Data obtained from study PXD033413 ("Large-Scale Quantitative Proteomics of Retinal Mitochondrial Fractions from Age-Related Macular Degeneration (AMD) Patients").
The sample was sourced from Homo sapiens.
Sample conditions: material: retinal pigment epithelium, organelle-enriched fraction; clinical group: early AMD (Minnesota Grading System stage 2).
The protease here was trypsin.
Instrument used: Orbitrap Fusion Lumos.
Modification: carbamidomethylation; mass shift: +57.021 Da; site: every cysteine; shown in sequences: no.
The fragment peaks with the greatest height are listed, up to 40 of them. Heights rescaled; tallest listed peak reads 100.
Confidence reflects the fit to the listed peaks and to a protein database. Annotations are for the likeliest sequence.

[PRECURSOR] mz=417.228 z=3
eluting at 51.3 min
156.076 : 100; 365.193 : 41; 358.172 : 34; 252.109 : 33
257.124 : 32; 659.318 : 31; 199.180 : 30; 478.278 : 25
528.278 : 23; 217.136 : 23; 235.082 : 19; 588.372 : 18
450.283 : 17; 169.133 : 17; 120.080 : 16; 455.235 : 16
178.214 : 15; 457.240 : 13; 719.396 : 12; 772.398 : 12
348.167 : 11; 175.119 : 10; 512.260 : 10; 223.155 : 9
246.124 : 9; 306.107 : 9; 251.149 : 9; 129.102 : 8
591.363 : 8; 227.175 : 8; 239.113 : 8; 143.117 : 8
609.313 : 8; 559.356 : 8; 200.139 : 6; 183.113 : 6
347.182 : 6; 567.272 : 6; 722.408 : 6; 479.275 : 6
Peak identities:
* 156.076 = y1
* 199.180 = a2
* 223.155 = int(HI-28)
* 227.175 = b2
* 239.113 = y2-18
* 251.149 = int(HI)
* 252.109 = int(NH)
* 257.124 = y2
* 358.172 = y3
* 365.193 = int(LNH)
* 450.283 = a4
* 455.235 = y8(2+)
* 457.240 = y4
* 478.278 = b4
* 512.260 = y9(2+)
* 528.278 = y5
* 591.363 = b5
* 659.318 = y6
* 722.408 = b6
* 772.398 = y7
First choice: LLNHIMAVTTH
ID confidence: 0.99
PTMs: none
Calculated mass: 1248.6649 Da
Bond coverage: 9 of 10
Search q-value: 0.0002
Protein's organism: Homo sapiens
Order taken from the database: none